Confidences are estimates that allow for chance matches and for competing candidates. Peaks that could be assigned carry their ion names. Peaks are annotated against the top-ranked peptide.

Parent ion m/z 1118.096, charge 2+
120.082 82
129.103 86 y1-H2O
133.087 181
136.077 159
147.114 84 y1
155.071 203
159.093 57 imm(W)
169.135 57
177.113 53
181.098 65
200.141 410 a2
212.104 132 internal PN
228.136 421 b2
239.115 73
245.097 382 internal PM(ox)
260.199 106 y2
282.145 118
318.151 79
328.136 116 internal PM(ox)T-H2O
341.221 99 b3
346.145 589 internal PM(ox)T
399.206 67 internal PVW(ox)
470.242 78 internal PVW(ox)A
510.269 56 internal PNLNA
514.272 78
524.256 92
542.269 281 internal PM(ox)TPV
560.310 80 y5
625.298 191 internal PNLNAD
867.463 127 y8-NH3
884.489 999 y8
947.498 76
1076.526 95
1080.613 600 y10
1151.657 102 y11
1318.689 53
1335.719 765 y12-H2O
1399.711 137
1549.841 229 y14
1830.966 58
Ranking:
- NILPM(ox)TPVW(ox)APVPNLNADLK (confidence 0.30)
- NILPM(ox)TP(ox)VWAPVPNLNADLK (confidence 0.10)
Localization is not certain.

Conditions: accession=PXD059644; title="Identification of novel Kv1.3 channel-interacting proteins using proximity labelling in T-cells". Source species: Homo sapiens. Proximity-labelling proteomics to find proteins interacting with the Kv1.3 potassium channel in Jurkat T cells. TurboID was fused to the N or C terminus of Kv1.3, or to a C-terminal fusion lacking the PDZ-binding motif, and stably expressed. Biotinylated proteins (streptavidin pull-down) and whole-cell proteomes were compared with untransduced control cells (n=3 per group). Experimental condition: strain: Jurkat clone E6-1; material: cells; medium: RPMI-1640 with 10% FBS. Peptides were generated by digestion with trypsin. The instrument used was Q Exactive. Processing: isotope clusters collapsed and converted to charge 1; other peaks left as measured.